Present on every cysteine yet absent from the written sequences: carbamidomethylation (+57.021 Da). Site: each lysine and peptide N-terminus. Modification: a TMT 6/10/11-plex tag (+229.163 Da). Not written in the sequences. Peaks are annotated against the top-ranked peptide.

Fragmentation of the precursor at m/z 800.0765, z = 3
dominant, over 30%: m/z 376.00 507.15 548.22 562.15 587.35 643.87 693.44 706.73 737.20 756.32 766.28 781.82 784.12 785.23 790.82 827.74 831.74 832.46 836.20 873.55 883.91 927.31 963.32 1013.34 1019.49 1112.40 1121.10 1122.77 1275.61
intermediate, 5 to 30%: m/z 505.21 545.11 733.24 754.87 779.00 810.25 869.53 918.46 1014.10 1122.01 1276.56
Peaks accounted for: 545.11 [y4], 836.20 [y7 +GFS], 1275.61 [y11], 376.00 [b4(2+)], 781.82 [b11(2+)], 810.25 [b12(2+) +G], 883.91 [b13(2+) +F], 927.31 [b14(2+) +S], 1019.49 [b16(2+) +PS], 1112.40 [b17(2+) +W], 733.24 [b4-NH3], 918.46 [b14-H2O(2+)], 1276.56 [y11+i]
Potential peptides:
1. SNYRPFEPQTLGFSPSWR (prob. 0.90)
PTMs: only the fixed ones
Calculated mass: 2397.2069 Da
Precursor error: +0.3 ppm
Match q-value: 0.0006
Protein's organism: Mus musculus
Peptide ends: one end was not made by the enzyme
Stretches of unproven order: S1-R4, P5-E7, P8-L11, P15-S16

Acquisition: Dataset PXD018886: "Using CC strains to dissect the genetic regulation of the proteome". Sample: Mus musculus. Sample conditions: material: liver; strain: Collaborative Cross inbred strains (mixed); mixed: 10 Collaborative Cross mice of both sexes plus pooled reference channel. Proteolysis: trypsin. MS2 spectra: CID, acquired on Orbitrap Fusion Lumos. The fragment scans are low resolution (about ±0.5 m/z).